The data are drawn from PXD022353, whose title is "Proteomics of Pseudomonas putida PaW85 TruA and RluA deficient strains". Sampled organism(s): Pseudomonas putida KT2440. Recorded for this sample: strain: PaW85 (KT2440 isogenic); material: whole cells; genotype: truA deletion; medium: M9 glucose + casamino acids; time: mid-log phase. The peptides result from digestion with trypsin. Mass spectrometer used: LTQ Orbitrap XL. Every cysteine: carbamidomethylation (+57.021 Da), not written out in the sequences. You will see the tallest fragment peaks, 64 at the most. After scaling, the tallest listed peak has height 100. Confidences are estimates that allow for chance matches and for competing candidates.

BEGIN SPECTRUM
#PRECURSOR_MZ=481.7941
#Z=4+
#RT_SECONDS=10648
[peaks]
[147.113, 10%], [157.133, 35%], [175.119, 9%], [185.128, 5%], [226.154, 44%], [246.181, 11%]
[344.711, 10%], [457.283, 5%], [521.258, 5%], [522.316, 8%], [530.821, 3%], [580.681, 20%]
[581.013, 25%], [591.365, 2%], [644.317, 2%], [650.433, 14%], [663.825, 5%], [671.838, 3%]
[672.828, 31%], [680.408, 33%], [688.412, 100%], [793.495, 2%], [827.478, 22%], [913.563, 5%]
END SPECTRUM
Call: ALIRPVVDFPKPGVIFR
Estimated confidence: probable, 90%
Next best: none found
Theoretical neutral mass: 1923.1458 Da; Precursor error: +0.8 ppm; Explained intensity: 67%; Backbone bonds with an ion: 7 of 16; Measured neutral mass: 1923.147 Da; Residues the ladder does not order: A1-L2, I3-V6, V7-D8, P10-K11, G13-F16
Marked peaks: y1 +R (175.119) | y5 (591.365) | y6 +P (688.412) | y6(2+) (344.711) | y8 +PK (913.563) | y8(2+) (457.283) | y9(2+) +F (530.821) | y15(3+) (580.681) | b2 +AL (185.128) | b6 (650.433) | a2 (157.133) | internal-PK (226.154) | y15(3+) M+1 (581.013)